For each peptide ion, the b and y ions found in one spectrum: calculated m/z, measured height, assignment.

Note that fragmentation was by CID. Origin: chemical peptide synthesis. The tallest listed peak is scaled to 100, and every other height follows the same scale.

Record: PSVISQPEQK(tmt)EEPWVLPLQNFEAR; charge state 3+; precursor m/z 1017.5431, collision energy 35
1) peak 397.245 I=5 b4
2) peak 484.277 I=3 b5
3) peak 487.756 I=1 y8²⁺
4) peak 544.298 I=2 y9²⁺
5) peak 612.335 I=9 b6
6) peak 636.310 I=3 y5
7) peak 662.377 I=2 b10²⁺
8) peak 709.388 I=2 b7
9) peak 735.399 I=12 y12²⁺
10) peak 764.369 I=3 y6
11) peak 791.420 I=25 b12²⁺
12) peak 799.920 I=2 y13²⁺
13) peak 838.430 I=2 b8
14) peak 839.946 I=1 b13²⁺
15) peak 864.441 I=2 y14²⁺
16) peak 877.453 I=3 y7
17) peak 932.986 I=10 b14²⁺
18) peak 966.489 I=7 b9
19) peak 974.505 I=77 y8
20) peak 982.520 I=44 b15²⁺
21) peak 1039.062 I=25 b16²⁺
22) peak 1043.070 I=5 y15²⁺
23) peak 1087.589 I=26 y9
24) peak 1144.130 I=1 b18²⁺
25) peak 1171.621 I=3 y17²⁺
26) peak 1186.658 I=10 y10
27) peak 1208.160 I=6 b19²⁺
28) peak 1220.147 I=100 y18²⁺
29) peak 1284.176 I=15 y19²⁺
30) peak 1323.747 I=2 b10
31) peak 1327.692 I=41 y20²⁺
32) peak 1338.715 I=3 b21²⁺
33) peak 1372.737 I=2 y11
34) peak 1384.234 I=5 y21²⁺
35) peak 1403.237 I=12 b22²⁺
36) peak 1433.769 I=4 y22²⁺
37) peak 1438.755 I=6 b23²⁺
38) peak 1452.790 I=3 b11
39) peak 1469.790 I=29 y12
40) peak 1477.285 I=1 y23²⁺
41) peak 1581.832 I=10 b12
42) peak 1598.833 I=3 y13
43) peak 1727.875 I=1 y14

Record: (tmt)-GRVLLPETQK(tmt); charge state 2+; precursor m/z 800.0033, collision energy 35
1) peak 376.276 I=21 y1
2) peak 433.295 I=2 b6²⁺
3) peak 443.293 I=17 b2
4) peak 497.816 I=2 b7²⁺
5) peak 504.334 I=11 y2
6) peak 542.361 I=4 b3
7) peak 548.340 I=2 b8²⁺
8) peak 605.382 I=55 y3
9) peak 612.369 I=5 b9²⁺
10) peak 655.445 I=16 b4
11) peak 656.911 I=11 y9²⁺
12) peak 734.425 I=5 y4
13) peak 768.529 I=100 b5
14) peak 831.477 I=96 y5
15) peak 865.582 I=3 b6
16) peak 944.561 I=19 y6
17) peak 994.625 I=46 b7
18) peak 1057.646 I=16 y7
19) peak 1095.672 I=6 b8
20) peak 1156.714 I=21 y8
21) peak 1223.731 I=19 b9

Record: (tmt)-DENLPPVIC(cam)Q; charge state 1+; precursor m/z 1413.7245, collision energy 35
1) peak 474.240 I=8 b2
2) peak 588.283 I=42 b3
3) peak 616.312 I=3 y5
4) peak 701.367 I=100 b4
5) peak 713.365 I=97 y6
6) peak 798.419 I=18 b5
7) peak 826.449 I=5 y7
8) peak 895.472 I=4 b6
9) peak 940.492 I=1 y8
10) peak 994.541 I=59 b7
11) peak 1069.535 I=1 y9
12) peak 1107.625 I=66 b8
13) peak 1267.655 I=35 b9

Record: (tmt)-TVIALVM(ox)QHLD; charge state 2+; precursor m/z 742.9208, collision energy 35
1) peak 331.218 I=4 b1
2) peak 379.679 I=5 y6²⁺
3) peak 384.188 I=10 y3
4) peak 430.286 I=6 b2
5) peak 512.246 I=4 y4
6) peak 528.281 I=3 y9²⁺
7) peak 543.370 I=11 b3
8) peak 577.816 I=1 y10²⁺
9) peak 614.407 I=15 b4
10) peak 619.860 I=95 b9²⁺
11) peak 659.282 I=13 y5
12) peak 676.402 I=100 b10²⁺
13) peak 727.492 I=27 b5
14) peak 758.350 I=5 y6
15) peak 826.560 I=27 b6
16) peak 871.434 I=10 y7
17) peak 942.471 I=5 y8
18) peak 973.595 I=11 b7
19) peak 1055.555 I=3 y9
20) peak 1101.654 I=17 b8
21) peak 1154.624 I=3 y10

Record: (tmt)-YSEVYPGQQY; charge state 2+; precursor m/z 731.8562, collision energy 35
1) peak 310.140 I=3 y2
2) peak 592.273 I=86 y5
3) peak 609.308 I=1 b3
4) peak 708.377 I=19 b4
5) peak 755.336 I=15 y6
6) peak 871.440 I=100 b5
7) peak 1025.514 I=1 b7
8) peak 1153.573 I=9 b8